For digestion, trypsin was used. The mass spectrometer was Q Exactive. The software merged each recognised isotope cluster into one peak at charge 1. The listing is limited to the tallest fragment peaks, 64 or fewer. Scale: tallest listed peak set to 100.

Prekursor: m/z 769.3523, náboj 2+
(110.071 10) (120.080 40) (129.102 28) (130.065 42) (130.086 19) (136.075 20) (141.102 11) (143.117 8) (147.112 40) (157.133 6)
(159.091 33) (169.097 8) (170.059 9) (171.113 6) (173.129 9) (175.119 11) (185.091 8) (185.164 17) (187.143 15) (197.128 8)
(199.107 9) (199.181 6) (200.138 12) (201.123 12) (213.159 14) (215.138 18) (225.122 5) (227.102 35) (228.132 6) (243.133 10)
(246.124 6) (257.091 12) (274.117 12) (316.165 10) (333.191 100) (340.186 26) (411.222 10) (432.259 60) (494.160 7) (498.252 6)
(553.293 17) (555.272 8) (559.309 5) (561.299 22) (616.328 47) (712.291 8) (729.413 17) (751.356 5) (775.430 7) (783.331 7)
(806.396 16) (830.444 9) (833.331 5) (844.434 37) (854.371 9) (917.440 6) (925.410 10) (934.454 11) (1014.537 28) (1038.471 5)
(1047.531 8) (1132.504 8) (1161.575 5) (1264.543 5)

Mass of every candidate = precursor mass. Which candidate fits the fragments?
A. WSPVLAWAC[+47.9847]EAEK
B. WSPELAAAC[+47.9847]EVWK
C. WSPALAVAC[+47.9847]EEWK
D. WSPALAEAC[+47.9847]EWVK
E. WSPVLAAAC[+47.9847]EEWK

B; WSPELAAAC[+47.9847]EVWK. b and y ions matched: 2 for A, 9 for B, 3 for C, 6 for D and 3 for E.

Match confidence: probable
Peak assignments: 129.102 [y1-H2O], 130.086 [y1-NH3], 147.112 [y1], 159.091 [imm(W)], 246.124 [a2], 274.117 [b2], 316.165 [y2-NH3], 333.191 [y2], 340.186 [int. PEL], 411.222 [int. PELA], 432.259 [y3], 553.293 [int. PELAAA], 561.299 [y4], 712.291 [y5], 783.331 [y6], 854.371 [y7], 925.410 [y8]